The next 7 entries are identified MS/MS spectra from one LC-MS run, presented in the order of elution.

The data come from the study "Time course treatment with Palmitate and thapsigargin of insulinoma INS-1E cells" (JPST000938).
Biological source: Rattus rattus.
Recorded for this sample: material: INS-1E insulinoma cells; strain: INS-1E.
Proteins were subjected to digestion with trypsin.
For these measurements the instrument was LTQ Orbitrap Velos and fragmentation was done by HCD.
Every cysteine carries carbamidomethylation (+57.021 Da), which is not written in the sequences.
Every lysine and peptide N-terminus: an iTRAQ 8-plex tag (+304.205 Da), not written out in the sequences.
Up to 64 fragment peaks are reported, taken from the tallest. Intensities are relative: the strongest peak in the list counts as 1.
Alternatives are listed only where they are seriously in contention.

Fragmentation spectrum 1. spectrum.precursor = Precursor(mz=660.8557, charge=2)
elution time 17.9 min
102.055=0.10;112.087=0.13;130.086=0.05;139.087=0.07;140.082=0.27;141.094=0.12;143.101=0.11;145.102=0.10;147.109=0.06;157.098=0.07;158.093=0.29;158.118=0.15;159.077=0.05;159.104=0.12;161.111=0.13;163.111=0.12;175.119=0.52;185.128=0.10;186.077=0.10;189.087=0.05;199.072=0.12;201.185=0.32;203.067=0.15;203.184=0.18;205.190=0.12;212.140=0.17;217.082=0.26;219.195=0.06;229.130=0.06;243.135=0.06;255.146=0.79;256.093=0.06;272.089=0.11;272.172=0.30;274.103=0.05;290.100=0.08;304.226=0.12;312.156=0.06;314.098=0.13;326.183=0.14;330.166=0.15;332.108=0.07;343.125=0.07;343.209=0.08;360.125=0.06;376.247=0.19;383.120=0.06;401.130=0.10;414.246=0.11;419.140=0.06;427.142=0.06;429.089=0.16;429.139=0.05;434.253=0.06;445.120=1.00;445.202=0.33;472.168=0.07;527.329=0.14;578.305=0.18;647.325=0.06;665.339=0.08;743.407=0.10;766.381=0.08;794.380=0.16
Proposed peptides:
#1 ASDSELAAPR, probability 99%
PTMs: only the fixed ones; Backbone bonds with an ion: 8 of 9; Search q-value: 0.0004; Observed mass: 1319.697 Da
Fragment ions: 175.119 (y1) | 272.172 (y2) | 343.209 (y3) | 414.246 (y4) | 527.329 (y5) | 743.407 (y7) | 376.247 (b1) | 578.305 (b3) | 665.339 (b4) | 794.380 (b5) | 158.093 (y1-NH3) | 255.146 (y2-NH3) | 326.183 (y3-NH3) | 647.325 (b4-H2O) | 766.381 (a5) | 272.089 (internal-SDS-H2O) | 290.100 (internal-SDS) | 312.156 (internal-SEL-H2O) | 314.098 (internal-DSE-H2O) | 330.166 (internal-SEL) | 332.108 (internal-DSE) | 419.140 (internal-SDSE) | 102.055 (immonium E) | 112.087 (immonium R-NH3)

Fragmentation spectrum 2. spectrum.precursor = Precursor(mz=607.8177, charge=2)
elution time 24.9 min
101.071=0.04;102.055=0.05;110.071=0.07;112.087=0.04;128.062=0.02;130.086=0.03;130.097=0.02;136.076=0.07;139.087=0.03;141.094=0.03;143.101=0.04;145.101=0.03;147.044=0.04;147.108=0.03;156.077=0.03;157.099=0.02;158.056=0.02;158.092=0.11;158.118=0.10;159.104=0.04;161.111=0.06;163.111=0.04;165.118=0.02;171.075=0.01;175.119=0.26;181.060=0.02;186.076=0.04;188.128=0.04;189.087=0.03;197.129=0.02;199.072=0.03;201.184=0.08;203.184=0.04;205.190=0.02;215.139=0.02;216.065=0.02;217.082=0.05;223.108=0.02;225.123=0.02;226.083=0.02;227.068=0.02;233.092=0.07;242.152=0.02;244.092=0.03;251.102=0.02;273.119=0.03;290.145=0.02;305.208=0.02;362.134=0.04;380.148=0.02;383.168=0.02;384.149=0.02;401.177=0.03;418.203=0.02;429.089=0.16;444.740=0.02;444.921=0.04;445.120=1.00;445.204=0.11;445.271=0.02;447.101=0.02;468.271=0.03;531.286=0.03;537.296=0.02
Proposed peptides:
#1 YSEIQDR, probability 99%
PTMs: only the fixed ones; Backbone bonds with an ion: 5 of 6; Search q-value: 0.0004; Observed mass: 1213.621 Da
Fragment ions: 175.119 (y1) | 290.145 (y2) | 418.203 (y3) | 531.286 (y4) | 468.271 (b1) | 158.092 (y1-NH3) | 273.119 (y2-NH3) | 401.177 (y3-NH3) | 537.296 (b2-H2O) | 101.071 (immonium Q) | 102.055 (immonium E) | 112.087 (immonium R-NH3) | 136.076 (immonium Y) | 305.208 (cleaved tag)

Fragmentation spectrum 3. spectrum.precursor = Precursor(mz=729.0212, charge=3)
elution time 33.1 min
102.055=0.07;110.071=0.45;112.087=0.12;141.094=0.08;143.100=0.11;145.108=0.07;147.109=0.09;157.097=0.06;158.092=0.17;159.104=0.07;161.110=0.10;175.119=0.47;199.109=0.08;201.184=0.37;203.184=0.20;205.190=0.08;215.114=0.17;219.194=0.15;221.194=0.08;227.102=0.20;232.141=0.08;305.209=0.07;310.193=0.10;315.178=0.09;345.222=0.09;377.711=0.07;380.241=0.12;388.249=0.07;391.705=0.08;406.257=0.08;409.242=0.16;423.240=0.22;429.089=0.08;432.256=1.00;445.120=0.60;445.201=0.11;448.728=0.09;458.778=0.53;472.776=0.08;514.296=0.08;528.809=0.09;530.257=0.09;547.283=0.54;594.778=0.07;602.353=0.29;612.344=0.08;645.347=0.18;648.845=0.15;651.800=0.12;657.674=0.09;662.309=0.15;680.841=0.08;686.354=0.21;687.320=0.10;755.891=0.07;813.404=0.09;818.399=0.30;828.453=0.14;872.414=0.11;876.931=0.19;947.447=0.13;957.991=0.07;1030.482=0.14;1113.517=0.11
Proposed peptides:
#1 TGRPEVM(ox)M(ox)EGVDDSLGR, probability 99%
PTMs: oxidation on M7 and oxidation on M8; Backbone bonds with an ion: 12 of 16; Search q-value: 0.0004; Observed mass: 2184.042 Da
Fragment ions: 175.119 (y1) | 232.141 (y2) | 345.222 (y3) | 432.256 (y4) | 547.283 (y5) | 662.309 (y6) | 818.399 (y8) | 947.447 (y9) | 406.257 (b1) | 310.193 (b3++) | 423.240 (b5++) | 472.776 (b6++) | 158.092 (y1-NH3) | 215.114 (y2-NH3) | 530.257 (y5-NH3) | 1030.482 (y10-CH4SO) | 602.353 (b3-NH3) | 828.453 (b5-NH3) | 102.055 (immonium E) | 112.087 (immonium R-NH3) | 305.209 (cleaved tag)

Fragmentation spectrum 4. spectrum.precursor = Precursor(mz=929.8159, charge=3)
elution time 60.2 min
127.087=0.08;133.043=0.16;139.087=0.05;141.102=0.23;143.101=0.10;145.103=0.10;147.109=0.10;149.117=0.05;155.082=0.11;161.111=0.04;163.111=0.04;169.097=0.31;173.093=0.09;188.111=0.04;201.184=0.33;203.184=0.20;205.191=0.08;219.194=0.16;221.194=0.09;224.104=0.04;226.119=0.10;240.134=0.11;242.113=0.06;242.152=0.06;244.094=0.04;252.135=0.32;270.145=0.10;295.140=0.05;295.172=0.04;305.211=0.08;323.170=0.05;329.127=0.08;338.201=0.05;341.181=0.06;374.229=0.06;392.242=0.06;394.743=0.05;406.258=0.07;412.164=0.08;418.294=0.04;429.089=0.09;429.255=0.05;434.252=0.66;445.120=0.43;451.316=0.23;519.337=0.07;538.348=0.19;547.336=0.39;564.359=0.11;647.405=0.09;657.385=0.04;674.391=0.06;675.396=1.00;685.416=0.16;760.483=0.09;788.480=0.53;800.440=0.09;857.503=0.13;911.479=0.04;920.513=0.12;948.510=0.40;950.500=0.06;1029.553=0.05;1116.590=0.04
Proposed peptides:
#1 ELQICPATASSGPAATQDFSK, probability 99%
PTMs: only the fixed ones; Backbone bonds with an ion: 11 of 20; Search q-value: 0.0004; Observed mass: 2786.426 Da
Fragment ions: 451.316 (y1) | 538.348 (y2) | 685.416 (y3) | 800.440 (y4) | 1029.553 (y6) | 434.252 (b1) | 547.336 (b2) | 675.396 (b3) | 788.480 (b4) | 948.510 (b5) | 1116.590 (b7) | 911.479 (y5-NH3) | 657.385 (b3-H2O) | 406.258 (a1) | 519.337 (a2) | 647.405 (a3) | 760.483 (a4) | 920.513 (a5) | 127.087 (internal-GP-CO) | 141.102 (internal-PA-CO) | 155.082 (internal-GP) | 169.097 (internal-PA) | 173.093 (internal-AT) | 224.104 (internal-SGP-H2O) | 226.119 (internal-GPA) | 240.134 (internal-PAA) | 242.113 (internal-SGP) | 242.152 (internal-LQ) | 244.094 (internal-QD) | 252.135 (internal-PAT-H2O) | 270.145 (internal-PAT) | 329.127 (internal-CPA) | 341.181 (internal-PATA) | 133.043 (immonium C(cam)) | 305.211 (cleaved tag)

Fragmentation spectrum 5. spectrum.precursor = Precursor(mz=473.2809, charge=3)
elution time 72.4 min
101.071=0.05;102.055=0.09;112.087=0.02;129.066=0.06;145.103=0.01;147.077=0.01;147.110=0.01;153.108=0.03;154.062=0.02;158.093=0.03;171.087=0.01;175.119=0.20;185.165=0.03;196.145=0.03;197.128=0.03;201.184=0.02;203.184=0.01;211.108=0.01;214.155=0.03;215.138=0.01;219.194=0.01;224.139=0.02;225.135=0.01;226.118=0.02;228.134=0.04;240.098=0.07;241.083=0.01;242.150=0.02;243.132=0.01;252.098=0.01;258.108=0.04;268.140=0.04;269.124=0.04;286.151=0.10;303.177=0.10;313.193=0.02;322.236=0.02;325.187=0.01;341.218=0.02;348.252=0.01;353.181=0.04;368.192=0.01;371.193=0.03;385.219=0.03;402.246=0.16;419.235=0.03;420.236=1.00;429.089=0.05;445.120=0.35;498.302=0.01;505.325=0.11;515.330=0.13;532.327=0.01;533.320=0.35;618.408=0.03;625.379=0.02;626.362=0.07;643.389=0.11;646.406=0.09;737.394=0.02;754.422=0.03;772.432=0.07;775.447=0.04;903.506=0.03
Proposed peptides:
#1 DLLEQLVQR, probability 99%
PTMs: only the fixed ones; Backbone bonds with an ion: 8 of 8; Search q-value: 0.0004; Observed mass: 1416.821 Da
Fragment ions: 175.119 (y1) | 303.177 (y2) | 402.246 (y3) | 515.330 (y4) | 643.389 (y5) | 772.432 (y6) | 420.236 (b1) | 533.320 (b2) | 646.406 (b3) | 775.447 (b4) | 903.506 (b5) | 158.093 (y1-NH3) | 286.151 (y2-NH3) | 385.219 (y3-NH3) | 498.302 (y4-NH3) | 626.362 (y5-NH3) | 754.422 (y6-H2O) | 505.325 (a2) | 618.408 (a3) | 214.155 (internal-QL-CO) | 215.138 (internal-LE-CO) | 228.134 (internal-VQ) | 240.098 (internal-EQ-H2O) | 242.150 (internal-QL) | 243.132 (internal-LE) | 258.108 (internal-EQ) | 341.218 (internal-QLV) | 353.181 (internal-LEQ-H2O) | 371.193 (internal-LEQ) | 101.071 (immonium Q) | 102.055 (immonium E) | 112.087 (immonium R-NH3)

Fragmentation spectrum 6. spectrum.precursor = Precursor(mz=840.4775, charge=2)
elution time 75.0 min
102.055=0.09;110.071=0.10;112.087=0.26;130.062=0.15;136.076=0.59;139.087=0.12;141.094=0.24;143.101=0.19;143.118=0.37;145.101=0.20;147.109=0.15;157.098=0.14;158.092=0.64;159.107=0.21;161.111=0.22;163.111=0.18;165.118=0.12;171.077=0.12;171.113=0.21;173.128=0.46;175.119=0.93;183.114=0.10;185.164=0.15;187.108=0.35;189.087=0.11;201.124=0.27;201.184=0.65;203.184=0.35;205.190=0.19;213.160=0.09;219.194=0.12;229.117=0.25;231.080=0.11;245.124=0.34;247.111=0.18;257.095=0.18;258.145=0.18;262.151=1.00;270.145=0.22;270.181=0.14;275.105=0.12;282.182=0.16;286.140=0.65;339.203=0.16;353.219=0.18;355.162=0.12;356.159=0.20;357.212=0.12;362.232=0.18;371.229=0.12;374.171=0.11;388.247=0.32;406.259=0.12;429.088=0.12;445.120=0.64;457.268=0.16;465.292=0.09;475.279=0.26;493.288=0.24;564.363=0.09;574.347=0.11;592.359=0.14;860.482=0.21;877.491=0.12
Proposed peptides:
#1 TSVLDGIVSIESR, probability 99%
PTMs: only the fixed ones; Backbone bonds with an ion: 7 of 12; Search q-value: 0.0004; Observed mass: 1678.940 Da
Fragment ions: 175.119 (y1) | 262.151 (y2) | 860.482 (y8) | 406.259 (b1) | 493.288 (b2) | 592.359 (b3) | 877.491 (b6) | 158.092 (y1-NH3) | 245.124 (y2-NH3) | 374.171 (y3-NH3) | 475.279 (b2-H2O) | 574.347 (b3-H2O) | 465.292 (a2) | 564.363 (a3) | 270.181 (internal-GIV) | 286.140 (internal-LDG) | 357.212 (internal-GIVS) | 102.055 (immonium E) | 112.087 (immonium R-NH3)

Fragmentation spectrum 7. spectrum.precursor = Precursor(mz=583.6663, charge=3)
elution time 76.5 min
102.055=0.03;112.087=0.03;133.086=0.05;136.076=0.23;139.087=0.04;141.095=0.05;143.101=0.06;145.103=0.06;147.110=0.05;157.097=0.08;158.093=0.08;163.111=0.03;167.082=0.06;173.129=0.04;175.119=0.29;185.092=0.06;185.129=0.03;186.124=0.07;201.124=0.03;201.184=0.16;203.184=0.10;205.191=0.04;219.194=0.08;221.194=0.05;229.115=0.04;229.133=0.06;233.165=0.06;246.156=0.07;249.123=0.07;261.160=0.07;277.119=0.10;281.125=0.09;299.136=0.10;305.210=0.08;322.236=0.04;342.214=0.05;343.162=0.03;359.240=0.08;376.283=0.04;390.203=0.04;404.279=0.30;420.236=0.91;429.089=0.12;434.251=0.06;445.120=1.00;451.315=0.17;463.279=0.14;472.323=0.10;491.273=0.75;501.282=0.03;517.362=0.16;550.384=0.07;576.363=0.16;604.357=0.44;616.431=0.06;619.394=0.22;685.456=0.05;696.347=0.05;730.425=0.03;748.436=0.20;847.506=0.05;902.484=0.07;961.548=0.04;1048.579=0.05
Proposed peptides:
#1 DALPSNVEFLLAR, probability 99%
PTMs: only the fixed ones; Backbone bonds with an ion: 12 of 12; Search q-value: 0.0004; Observed mass: 1747.977 Da
Fragment ions: 175.119 (y1) | 246.156 (y2) | 359.240 (y3) | 472.323 (y4) | 619.394 (y5) | 748.436 (y6) | 847.506 (y7) | 961.548 (y8) | 1048.579 (y9) | 420.236 (b1) | 491.273 (b2) | 604.357 (b3) | 902.484 (b6) | 158.093 (y1-NH3) | 229.133 (y2-NH3) | 342.214 (y3-NH3) | 730.425 (y6-H2O) | 463.279 (a2) | 576.363 (a3) | 157.097 (internal-PS-CO) | 167.082 (internal-PS-H2O) | 185.092 (internal-PS) | 185.129 (internal-AL) | 201.124 (internal-VE-CO) | 229.115 (internal-VE) | 233.165 (internal-FL-CO) | 249.123 (internal-EF-CO) | 261.160 (internal-FL) | 277.119 (internal-EF) | 281.125 (internal-PSN-H2O) | 299.136 (internal-PSN) | 343.162 (internal-NVE) | 390.203 (internal-EFL) | 102.055 (immonium E) | 112.087 (immonium R-NH3) | 305.210 (cleaved tag)